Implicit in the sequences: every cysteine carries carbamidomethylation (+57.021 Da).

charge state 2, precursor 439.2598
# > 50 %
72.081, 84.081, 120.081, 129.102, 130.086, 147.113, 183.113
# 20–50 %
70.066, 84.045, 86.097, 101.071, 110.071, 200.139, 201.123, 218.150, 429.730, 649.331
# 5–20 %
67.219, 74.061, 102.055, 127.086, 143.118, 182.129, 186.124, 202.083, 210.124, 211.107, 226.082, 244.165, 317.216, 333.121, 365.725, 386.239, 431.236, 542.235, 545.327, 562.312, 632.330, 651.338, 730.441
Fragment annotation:
- imm(V), 72.081
- imm(E-H2O), 84.045
- imm(K-NH3), 84.081
- imm(E), 102.055
- imm(F), 120.081
- y_1-H2O, 129.102
- y_1-NH3, 130.086
- y_1, 147.113
- y_3, 317.216
- y_7(2+), 365.725
- y_5, 545.327
- b_6, 632.330
- y_7, 730.441
Likeliest peptide: FGKEVAVK (0.99)
Modified residues: none
Formula: C41H68N10O11
Error: -2.1 ppm
Explained intensity: 54%
Cleavages seen: 5 of 7
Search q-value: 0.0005
Protein's organism: Homo sapiens
Measured neutral mass: 876.505 Da

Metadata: The specimen is from Homo sapiens. Experimental condition: strain: M9-ENL1; material: cell lysate; extract: neutravidin pull-down with biotinylated micheliolide probe. For digestion, trypsin was used. How were the spectra acquired? On Q Exactive Plus, using HCD.